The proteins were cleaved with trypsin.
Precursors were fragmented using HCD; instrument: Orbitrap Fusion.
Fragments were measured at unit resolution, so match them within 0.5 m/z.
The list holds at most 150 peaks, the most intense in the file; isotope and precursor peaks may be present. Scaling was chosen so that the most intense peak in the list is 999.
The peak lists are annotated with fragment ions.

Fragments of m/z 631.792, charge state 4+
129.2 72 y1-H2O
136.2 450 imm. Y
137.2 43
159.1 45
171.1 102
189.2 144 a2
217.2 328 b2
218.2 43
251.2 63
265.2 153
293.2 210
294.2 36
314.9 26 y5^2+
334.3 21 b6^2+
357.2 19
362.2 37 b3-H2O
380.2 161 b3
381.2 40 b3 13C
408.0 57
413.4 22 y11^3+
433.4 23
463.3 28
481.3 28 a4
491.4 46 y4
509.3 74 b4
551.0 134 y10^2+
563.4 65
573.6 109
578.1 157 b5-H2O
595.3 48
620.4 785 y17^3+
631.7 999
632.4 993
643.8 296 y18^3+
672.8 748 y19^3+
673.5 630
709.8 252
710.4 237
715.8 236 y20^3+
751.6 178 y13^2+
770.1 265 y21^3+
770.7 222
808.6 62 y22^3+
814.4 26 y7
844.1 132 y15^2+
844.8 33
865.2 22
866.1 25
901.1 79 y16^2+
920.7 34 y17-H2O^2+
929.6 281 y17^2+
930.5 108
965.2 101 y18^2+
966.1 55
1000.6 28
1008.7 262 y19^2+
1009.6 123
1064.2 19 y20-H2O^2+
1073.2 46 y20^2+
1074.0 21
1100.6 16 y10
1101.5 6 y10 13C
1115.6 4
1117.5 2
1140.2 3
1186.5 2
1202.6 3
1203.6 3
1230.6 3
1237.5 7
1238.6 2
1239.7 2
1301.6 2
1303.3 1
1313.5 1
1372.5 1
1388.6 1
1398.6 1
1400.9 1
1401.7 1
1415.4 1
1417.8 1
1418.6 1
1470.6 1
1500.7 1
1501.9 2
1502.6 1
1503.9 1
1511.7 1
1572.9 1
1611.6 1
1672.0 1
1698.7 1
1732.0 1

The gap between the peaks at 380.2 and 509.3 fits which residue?
They sit 129.1 apart, and that matches glutamate (E) (residue mass 129.0).

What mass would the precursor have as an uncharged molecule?
First m/z − 1.00728, then × 4: 2523.139 Da.

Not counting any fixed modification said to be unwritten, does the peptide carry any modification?
None.

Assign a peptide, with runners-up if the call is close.
TDYESAGNNATYHGTKGEHTSRK, probability 99%

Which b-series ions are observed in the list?
b2, b3, b4 and b6.

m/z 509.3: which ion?
m/z 509.3 = b4; the first 4 residues (TDYE), charge 1+.

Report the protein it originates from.
Catenin delta-2 (Ctnnd2, O35927), residues 1110 to 1132.

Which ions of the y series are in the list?
y4, y5, y7, y10, y11, y13, y15, y16, y17, y18, y19, y20, y21 and y22.